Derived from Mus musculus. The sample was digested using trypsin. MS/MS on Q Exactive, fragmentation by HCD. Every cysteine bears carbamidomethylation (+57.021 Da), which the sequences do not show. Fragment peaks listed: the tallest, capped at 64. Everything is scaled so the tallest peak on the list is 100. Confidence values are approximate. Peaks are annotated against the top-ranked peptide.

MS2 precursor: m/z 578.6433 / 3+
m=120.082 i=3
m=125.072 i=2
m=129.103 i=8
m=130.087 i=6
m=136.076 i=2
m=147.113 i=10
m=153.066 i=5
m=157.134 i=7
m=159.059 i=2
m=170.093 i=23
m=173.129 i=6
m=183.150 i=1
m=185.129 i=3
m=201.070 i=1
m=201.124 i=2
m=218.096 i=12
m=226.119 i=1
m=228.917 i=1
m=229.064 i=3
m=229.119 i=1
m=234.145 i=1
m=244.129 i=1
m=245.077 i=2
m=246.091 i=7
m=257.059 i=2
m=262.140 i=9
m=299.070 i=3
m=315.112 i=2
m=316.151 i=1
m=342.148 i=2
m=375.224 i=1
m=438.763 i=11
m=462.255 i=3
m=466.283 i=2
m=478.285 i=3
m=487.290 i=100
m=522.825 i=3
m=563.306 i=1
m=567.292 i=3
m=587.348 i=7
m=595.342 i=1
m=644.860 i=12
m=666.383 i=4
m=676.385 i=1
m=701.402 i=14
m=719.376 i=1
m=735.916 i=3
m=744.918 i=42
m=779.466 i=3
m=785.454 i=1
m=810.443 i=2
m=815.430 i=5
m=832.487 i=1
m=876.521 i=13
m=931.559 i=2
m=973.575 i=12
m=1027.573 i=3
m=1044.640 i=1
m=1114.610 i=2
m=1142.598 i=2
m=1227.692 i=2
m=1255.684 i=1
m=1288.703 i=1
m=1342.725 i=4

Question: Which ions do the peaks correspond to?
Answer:
147.113 → y1
262.140 → y2
375.224 → y3
462.255 → y4
563.306 → y5
676.385 → y6
832.487 → y7
931.559 → y8
466.283 → y8^2
1044.640 → y9
522.825 → y9^2
587.348 → y10^2
1288.703 → y11
644.860 → y11^2
701.402 → y12^2
744.918 → y13^2
810.443 → y14^2
246.091 → b2
129.103 → y1-H2O
130.087 → y1-NH3
244.129 → y2-H2O
735.916 → y13-H2O^2
229.064 → b2-NH3
315.112 → b3-H2O
218.096 → a2
316.151 → internal SLD

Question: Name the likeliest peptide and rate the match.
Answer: NMSLDEIVRLTSIDK
Confidence in the match: firm, 99%

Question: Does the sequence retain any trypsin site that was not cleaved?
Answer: 1; cleavage was missed after R9.

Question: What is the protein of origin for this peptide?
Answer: Carbamoyl-phosphate synthase [ammonia], mitochondrial (Cps1, Q8C196), residues 861 to 875.

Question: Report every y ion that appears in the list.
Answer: y1, y2, y3, y4, y5, y6, y7, y8, y9, y10, y11, y12, y13 and y14.